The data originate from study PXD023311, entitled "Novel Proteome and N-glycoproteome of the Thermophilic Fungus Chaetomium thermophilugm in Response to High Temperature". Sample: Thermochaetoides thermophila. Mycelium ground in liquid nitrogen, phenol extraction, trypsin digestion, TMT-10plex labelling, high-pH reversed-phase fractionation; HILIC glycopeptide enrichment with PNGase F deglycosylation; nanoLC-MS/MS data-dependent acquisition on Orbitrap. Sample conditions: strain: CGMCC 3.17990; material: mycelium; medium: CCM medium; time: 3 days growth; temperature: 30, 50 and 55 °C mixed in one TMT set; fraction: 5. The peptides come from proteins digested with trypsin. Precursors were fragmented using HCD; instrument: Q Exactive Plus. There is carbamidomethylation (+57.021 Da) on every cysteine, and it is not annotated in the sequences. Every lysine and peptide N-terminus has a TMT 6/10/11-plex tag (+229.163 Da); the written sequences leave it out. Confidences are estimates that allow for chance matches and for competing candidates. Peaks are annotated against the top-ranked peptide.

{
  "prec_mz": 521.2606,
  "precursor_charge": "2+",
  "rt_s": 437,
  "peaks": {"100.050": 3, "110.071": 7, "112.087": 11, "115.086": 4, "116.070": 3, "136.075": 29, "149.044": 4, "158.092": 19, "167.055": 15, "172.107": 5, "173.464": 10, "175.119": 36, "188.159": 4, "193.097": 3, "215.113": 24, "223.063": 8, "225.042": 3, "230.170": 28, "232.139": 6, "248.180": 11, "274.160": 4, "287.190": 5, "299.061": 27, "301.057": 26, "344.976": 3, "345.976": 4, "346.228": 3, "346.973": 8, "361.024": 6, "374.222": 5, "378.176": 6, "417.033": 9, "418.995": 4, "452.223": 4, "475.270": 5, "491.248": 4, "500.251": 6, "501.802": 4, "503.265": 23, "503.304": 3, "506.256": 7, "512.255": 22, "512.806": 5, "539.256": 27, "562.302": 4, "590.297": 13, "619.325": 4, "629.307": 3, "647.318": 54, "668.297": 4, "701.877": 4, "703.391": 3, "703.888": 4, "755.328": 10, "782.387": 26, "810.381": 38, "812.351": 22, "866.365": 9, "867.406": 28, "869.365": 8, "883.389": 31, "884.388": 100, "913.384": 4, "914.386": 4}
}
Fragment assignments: 175.119 (y1 +R) | 232.139 (y2 +G) | 452.223 (y4 +GY) | 539.256 (y5 +S) | 668.297 (y6 +E) | 755.328 (y7 +S) | 287.190 (b1 +G) | 374.222 (b2 +S) | 503.265 (b3 +E) | 590.297 (b4 +S) | 647.318 (b5 +G) | 810.381 (b6 +Y) | 867.406 (b7 +G) | 158.092 (y1-NH3) | 215.113 (y2-NH3) | 629.307 (b5-H2O) | 346.228 (a2) | 475.270 (a3) | 562.302 (a4) | 619.325 (a5) | 782.387 (a6) | 512.255 (precursor-H2O(2+)) | 112.087 (imm R-NH3) | 136.075 (imm Y) | 230.170 (whole tag)
Match: GSESGYGR
Certainty: very strong, 99%
Formula: C40[13C]4H69N12[15N]O16 | Intensity explained: 52% | Backbone bonds with an ion: 7 of 7 | Protein: Crh-like protein (CTHT_0057720, G0SCM1) | Organism: Chaetomium thermophilum | Neutral mass: 1040.507 Da | Stretches of unproven order: none